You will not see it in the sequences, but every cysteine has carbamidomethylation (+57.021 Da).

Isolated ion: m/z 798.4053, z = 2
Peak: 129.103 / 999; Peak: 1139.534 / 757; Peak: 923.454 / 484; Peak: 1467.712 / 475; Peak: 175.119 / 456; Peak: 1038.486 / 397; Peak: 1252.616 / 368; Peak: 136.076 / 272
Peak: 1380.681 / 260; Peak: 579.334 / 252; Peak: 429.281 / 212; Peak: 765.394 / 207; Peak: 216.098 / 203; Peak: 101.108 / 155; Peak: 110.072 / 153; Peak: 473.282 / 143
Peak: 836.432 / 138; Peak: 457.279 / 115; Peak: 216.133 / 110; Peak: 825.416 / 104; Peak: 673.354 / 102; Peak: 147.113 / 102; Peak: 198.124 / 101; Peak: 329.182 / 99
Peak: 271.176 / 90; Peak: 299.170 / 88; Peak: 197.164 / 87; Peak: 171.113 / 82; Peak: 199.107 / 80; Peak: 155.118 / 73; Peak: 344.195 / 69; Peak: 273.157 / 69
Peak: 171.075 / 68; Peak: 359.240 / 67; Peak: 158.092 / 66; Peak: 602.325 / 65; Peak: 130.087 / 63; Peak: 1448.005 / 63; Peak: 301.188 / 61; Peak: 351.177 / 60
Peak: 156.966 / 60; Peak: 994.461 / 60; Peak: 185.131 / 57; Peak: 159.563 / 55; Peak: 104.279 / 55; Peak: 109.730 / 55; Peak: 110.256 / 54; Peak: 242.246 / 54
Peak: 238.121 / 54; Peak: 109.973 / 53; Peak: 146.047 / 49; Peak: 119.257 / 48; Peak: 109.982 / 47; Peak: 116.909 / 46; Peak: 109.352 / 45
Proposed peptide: KSGALTDSAYENAIR
How sure: confident
Monoisotopic mass: 1594.7951 Da | Precursor error: +0.6 ppm | Share of listed intensity explained: 66% | Backbone bonds with an ion: 13 of 14 | From protein: 5-methyltetrahydropteroyltriglutamate--homocysteine methyltransferase (metE, Q7WKM7) | Location: 459-473 | Measured neutral mass: 1594.796 Da
Explained peaks:
a1 101.108
imm Y 136.076
y1-NH3 158.092
y1 175.119
b2-H2O 198.124
b2-NH3 199.107
int. SGA 216.098
b2 216.133
y2-NH3 271.176
b3 273.157
int. NAI 299.170
int. SGAL 329.182
b4 344.195
y3 359.240
a5 429.281
b5 457.279
y4 473.282
y5 602.325
b7 673.354
y6 765.394
y7 836.432
y8 923.454
y9 1038.486
y10 1139.534
y11 1252.616
y13 1380.681
y14 1467.712

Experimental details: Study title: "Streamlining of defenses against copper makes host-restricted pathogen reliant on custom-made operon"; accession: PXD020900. The sample comes from Bordetella bronchiseptica. The study examines how Bordetella species cope with copper excess. Bacteria grown in Stainer-Scholte medium with or without 2 mM CuSO4 were analysed by shotgun proteomics of soluble and insoluble fractions to find copper-induced proteins. Conditions of this sample: material: cells; medium: Stainer-Scholte medium. Digestion of the proteins employed trypsin. Data acquired on Q Exactive.